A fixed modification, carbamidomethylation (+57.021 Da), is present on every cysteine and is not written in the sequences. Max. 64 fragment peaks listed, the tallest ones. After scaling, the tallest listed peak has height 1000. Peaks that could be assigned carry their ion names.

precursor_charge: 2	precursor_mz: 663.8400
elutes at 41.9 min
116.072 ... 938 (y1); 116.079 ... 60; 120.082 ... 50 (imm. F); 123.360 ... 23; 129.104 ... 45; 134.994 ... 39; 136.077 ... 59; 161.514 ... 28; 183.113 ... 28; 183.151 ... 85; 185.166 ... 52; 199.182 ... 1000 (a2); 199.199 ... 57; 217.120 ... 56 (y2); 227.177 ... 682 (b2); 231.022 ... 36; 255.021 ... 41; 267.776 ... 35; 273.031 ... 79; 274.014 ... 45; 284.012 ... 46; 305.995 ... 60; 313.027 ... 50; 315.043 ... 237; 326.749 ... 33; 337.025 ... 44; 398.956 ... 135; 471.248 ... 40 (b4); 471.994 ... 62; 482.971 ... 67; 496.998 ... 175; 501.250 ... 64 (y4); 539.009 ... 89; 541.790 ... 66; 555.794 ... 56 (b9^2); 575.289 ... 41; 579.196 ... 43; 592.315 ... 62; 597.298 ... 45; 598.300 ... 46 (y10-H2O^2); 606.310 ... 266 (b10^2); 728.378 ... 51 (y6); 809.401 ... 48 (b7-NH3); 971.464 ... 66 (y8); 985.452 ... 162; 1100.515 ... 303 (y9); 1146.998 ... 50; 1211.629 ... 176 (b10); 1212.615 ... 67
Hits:
  LLEDQQVHFTP, probability 98%
Modified residues: none
Formula: C60H91N15O19
Calculated monoisotopic mass: 1325.6616 Da
Precursor error: +2.9 ppm
Share of listed intensity explained: 63%
Species: Homo sapiens
Measured neutral mass: 1325.665 Da

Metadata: Sample species: Homo sapiens. Fragmentation: HCD.